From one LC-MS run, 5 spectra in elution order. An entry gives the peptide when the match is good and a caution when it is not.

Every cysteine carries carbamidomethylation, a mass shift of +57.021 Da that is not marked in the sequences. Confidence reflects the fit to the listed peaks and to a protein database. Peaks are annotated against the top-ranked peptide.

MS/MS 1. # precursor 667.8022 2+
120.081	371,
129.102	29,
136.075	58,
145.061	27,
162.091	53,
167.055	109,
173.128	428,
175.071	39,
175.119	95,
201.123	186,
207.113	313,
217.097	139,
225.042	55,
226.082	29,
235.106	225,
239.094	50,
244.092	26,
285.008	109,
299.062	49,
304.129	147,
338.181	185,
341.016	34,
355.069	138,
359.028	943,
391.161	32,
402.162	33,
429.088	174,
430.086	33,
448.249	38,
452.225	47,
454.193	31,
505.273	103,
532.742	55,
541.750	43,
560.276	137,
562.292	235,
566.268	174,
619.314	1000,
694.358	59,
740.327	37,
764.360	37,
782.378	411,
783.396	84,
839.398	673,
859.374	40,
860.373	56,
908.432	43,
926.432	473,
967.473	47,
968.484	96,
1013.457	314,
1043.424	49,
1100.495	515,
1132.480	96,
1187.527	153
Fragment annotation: 448.249 (y4), 505.273 (y5 +G), 562.292 (y6 +G), 619.314 (y7 +G), 782.378 (y8 +Y), 839.398 (y9 +G), 926.432 (y10 +S), 1013.457 (y11 +S), 1100.495 (y12 +S), 1187.527 (y13 +S), 235.106 (b2 +FS), 764.360 (y8-H2O), 541.750 (y12-H2O++), 217.097 (b2-H2O), 304.129 (b3-H2O), 391.161 (b4-H2O), 207.113 (a2), 145.061 (internal SG), 175.071 (internal SS), 120.081 (immonium F), 136.075 (immonium Y)
Best hit: FSSSSGYGGGSSRV [firm]
Modified residues: none
Calculated monoisotopic mass: 1333.5899 Da
Taxon: Homo sapiens
Peptide ends: one end was not made by the enzyme

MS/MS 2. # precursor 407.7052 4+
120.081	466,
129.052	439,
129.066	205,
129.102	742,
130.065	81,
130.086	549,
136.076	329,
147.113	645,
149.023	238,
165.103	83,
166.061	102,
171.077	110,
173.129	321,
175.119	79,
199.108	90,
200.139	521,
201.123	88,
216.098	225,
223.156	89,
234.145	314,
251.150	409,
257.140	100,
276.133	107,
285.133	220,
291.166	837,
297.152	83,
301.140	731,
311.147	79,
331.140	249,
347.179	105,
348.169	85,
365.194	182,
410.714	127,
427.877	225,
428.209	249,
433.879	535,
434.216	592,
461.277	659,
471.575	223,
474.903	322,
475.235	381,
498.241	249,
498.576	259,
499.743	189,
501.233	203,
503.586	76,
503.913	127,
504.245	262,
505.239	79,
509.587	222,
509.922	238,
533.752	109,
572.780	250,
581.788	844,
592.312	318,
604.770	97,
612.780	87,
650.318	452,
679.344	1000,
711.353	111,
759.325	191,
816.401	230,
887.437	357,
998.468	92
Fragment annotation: 147.113 (y1 +K), 234.145 (y2 +S), 291.166 (y3 +G), 461.277 (y5 +GL), 592.312 (y6 +M), 679.344 (y7 +S), 816.401 (y8 +H), 887.437 (y9 +A), 581.788 (y11++ +FQ), 650.318 (y12++ +H), 433.879 (y12+++), 471.575 (y13+++ +L), 509.587 (y14+++ +N), 216.098 (b2 +TN), 475.235 (b8++), 612.780 (b11++ +SMG), 129.102 (y1-H2O), 130.086 (y1-NH3), 998.468 (y10-NH3), 499.743 (y10-NH3++), 572.780 (y11-H2O++), 223.156 (internal LH-CO), 251.150 (internal LH), 257.140 (internal HF-CO), 276.133 (internal FQ), 285.133 (internal HF), 365.194 (internal NLH), 120.081 (immonium F), 434.216 (y12+++ isotope), 509.922 (y14+++ isotope)
Best hit: TNLHFQAHSMGLGSK [firm]
Modified residues: none
Calculated monoisotopic mass: 1626.7937 Da
Peptide ends: one end was not made by the enzyme

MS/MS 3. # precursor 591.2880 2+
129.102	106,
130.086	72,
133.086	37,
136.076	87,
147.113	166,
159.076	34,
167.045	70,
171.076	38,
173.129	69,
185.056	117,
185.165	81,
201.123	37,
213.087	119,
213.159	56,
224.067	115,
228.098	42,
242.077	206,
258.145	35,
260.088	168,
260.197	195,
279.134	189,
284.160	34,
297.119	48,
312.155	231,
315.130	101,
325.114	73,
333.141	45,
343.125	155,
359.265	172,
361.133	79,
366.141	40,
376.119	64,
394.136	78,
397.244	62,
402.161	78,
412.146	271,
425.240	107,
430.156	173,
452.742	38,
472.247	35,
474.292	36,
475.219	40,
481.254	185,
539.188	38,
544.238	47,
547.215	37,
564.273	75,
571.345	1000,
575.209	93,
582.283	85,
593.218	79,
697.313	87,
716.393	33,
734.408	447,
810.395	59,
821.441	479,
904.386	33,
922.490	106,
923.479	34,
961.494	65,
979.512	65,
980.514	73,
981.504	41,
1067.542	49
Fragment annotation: 147.113 (y1 +K), 260.197 (y2 +L), 359.265 (y3 +V), 474.292 (y4 +D), 571.345 (y5 +P), 734.408 (y6 +Y), 821.441 (y7 +S), 922.490 (y8 +T), 979.512 (y9 +G), 260.088 (b3 +(fo)-SSG), 361.133 (b4 +T), 129.102 (y1-H2O), 130.086 (y1-NH3), 716.393 (y6-H2O), 452.742 (y8-H2O++), 961.494 (y9-H2O), 481.254 (y9-H2O++), 185.056 (b2-H2O), 242.077 (b3-H2O), 343.125 (b4-H2O), 430.156 (b5-H2O), 593.218 (b6-H2O), 333.141 (a4), 582.283 (p-H2O++), 159.076 (internal GT), 185.165 (internal VL-CO), 213.087 (internal PD), 213.159 (internal VL), 312.155 (internal PDV), 425.240 (internal PDVL), 475.219 (internal YPDV), 136.076 (immonium Y), 980.514 (y9 isotope)
Best hit: (fo)-SSGTSYPDVLK [tentative]; or SS(fo)GTSYPDVLK [speculative]; or S(fo)SGTSYPDVLK [speculative]
Localization is not certain.
Taxon: Bos taurus

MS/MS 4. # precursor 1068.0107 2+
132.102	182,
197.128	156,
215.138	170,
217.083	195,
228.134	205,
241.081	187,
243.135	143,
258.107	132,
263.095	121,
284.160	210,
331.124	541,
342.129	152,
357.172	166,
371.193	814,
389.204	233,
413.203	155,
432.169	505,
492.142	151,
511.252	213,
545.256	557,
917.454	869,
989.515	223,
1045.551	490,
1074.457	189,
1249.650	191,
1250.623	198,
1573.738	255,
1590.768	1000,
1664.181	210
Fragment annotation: 132.102 (y1 +L), 389.204 (y3 +QE), 917.454 (y9), 1045.551 (y10 +K), 1249.650 (y12 +GF), 1590.768 (y15 +PDE), 215.138 (b2 +IT), 545.256 (b5 +SEN), 243.135 (y2-H2O), 371.193 (y3-H2O), 1573.738 (y15-NH3), 197.128 (b2-H2O), 284.160 (b3-H2O), 413.203 (b4-H2O), 217.083 (internal SE), 228.134 (internal VQ), 258.107 (internal QE), 331.124 (internal SEN), 342.129 (internal PDE), 432.169 (internal TSEN)
Best hit: ITSENPDEGFKPSSGTVQEL [good]
Modified residues: none
Calculated monoisotopic mass: 2134.0066 Da
Peptide ends: one end was not made by the enzyme

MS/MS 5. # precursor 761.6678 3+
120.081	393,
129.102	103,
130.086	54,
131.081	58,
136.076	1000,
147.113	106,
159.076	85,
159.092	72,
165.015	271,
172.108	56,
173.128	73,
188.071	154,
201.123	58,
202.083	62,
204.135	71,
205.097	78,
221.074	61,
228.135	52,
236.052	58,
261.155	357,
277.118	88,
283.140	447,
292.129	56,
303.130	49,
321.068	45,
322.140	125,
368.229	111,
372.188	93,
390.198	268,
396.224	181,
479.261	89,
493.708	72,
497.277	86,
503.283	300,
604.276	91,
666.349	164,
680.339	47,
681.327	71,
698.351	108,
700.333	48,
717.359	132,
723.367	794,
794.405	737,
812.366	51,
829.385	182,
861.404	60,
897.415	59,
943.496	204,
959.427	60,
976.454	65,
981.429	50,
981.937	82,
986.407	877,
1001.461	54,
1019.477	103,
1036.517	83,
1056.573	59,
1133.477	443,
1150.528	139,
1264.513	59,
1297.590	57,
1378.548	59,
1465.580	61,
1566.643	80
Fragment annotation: none made
Best hit: no reliable match

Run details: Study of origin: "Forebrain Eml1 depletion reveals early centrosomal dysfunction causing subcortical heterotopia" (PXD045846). The sample material stems from Mus musculus. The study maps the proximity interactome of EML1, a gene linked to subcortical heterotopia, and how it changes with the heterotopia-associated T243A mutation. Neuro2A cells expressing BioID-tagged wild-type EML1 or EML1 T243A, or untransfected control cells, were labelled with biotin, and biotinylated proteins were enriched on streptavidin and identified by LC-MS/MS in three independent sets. Proteolytic enzyme: trypsin. Fragmentation: HCD; instrument: Q Exactive.